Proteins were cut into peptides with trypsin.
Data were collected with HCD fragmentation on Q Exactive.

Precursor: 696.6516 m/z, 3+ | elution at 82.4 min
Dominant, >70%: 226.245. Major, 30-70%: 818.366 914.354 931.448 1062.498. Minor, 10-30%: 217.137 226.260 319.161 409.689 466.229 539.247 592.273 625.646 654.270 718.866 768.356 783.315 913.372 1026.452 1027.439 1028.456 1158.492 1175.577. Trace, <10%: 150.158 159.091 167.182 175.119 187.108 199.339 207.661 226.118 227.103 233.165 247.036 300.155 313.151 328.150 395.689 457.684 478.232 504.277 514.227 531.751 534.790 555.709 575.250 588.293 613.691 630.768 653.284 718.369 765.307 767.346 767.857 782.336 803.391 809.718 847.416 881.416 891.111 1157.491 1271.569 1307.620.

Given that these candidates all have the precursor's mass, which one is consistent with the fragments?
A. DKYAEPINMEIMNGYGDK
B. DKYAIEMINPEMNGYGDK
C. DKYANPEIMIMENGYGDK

DKYANPEIMIMENGYGDK, choice C. In terms of matched b and y ions, the counts are 10 for A, 7 for B and 17 for C.

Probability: 99%
Interpreted peaks:
mz,ion
226.118,b2-H2O
227.103,b2-NH3
319.161,y3
409.689,b7²⁺
466.229,b8²⁺
478.232,b4
531.751,b9²⁺
539.247,y5
575.250,b5-NH3
588.293,b10²⁺
592.273,b5
653.284,y6
765.307,y7-NH3
782.336,y7
818.366,b7
913.372,y8
931.448,b8
1026.452,y9
1062.498,b9
1157.491,y10
1175.577,b10